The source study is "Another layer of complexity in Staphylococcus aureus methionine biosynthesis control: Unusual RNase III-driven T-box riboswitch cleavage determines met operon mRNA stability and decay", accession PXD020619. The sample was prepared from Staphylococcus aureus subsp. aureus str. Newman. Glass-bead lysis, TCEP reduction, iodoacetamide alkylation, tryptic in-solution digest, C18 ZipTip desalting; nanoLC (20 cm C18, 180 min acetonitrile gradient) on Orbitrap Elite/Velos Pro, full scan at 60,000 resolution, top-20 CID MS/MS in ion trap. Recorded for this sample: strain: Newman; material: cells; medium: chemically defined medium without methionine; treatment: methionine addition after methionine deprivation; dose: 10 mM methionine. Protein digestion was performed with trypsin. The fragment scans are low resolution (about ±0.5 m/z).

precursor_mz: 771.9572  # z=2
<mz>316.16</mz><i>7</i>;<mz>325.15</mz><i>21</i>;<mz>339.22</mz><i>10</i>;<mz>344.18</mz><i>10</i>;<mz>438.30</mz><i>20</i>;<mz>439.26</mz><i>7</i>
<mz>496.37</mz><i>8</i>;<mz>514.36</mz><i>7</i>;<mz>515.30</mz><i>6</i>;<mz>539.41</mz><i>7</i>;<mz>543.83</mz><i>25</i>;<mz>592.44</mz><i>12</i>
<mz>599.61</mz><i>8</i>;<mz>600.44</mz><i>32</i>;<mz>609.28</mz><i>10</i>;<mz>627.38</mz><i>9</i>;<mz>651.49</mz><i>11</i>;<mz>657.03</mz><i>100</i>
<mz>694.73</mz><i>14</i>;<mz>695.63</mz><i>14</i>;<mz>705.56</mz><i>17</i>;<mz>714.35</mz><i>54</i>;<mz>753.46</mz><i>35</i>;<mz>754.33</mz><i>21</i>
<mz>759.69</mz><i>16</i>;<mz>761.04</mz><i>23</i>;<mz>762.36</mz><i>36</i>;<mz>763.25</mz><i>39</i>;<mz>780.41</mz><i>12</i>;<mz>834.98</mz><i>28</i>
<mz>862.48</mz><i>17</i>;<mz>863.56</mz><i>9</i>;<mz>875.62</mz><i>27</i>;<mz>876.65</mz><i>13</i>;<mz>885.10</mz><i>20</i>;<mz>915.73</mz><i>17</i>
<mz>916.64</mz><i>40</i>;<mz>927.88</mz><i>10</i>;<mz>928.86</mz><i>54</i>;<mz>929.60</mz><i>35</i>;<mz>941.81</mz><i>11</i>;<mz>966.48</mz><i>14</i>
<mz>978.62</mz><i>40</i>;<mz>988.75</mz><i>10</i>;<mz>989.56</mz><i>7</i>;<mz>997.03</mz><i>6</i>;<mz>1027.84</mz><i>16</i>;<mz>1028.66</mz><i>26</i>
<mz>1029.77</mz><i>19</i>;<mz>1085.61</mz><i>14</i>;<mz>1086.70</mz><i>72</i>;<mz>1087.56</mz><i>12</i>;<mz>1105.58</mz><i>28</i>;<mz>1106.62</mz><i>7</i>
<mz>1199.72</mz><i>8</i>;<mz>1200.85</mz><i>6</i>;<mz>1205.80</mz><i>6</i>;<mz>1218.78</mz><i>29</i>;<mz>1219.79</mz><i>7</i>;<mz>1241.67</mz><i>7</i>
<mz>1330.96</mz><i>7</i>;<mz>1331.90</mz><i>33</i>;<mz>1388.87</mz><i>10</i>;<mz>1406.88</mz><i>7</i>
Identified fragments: a3 at 316.16 | y3 at 325.15 | b3 at 344.18 | y4 at 438.30 | b5-H2O at 496.37 | b5 at 514.36 | y10++ at 543.83 | y11++ at 600.44 | b6-H2O at 609.28 | b6 at 627.38 | y6 at 651.49 | y12++ at 657.03 | y13++ at 714.35 | prec-H2O++ at 763.25 | y7 at 780.41 | b8-NH3 at 875.62 | b8-NH3 isotope at 876.65 | y8 at 916.64 | y10 at 1086.70 | b10 at 1105.58 | b10 isotope at 1106.62 | y11 at 1199.72 | b11 at 1218.78 | b11 isotope at 1219.79 | b12 at 1331.90 | b13 at 1388.87
Peptide candidates:
  DDLLGLK[Label:13C(6)15N(2)]ENVIIGK[Label:13C(6)15N(2)] [99%]
Mods: a heavy SILAC label on K7 and a heavy SILAC label on K14
Chemical formula: C56[13C]12H119N13[15N]4O22
Monoisotopic mass: 1541.9000 Da
Precursor mass error: -0.1 ppm
Cleavages seen: 12 of 13
Protein: DNA-directed RNA polymerase subunit beta' (rpoC, P60284)
Taxon: Staphylococcus aureus
Observed mass: 1541.900 Da
Order taken from the database: N9-V10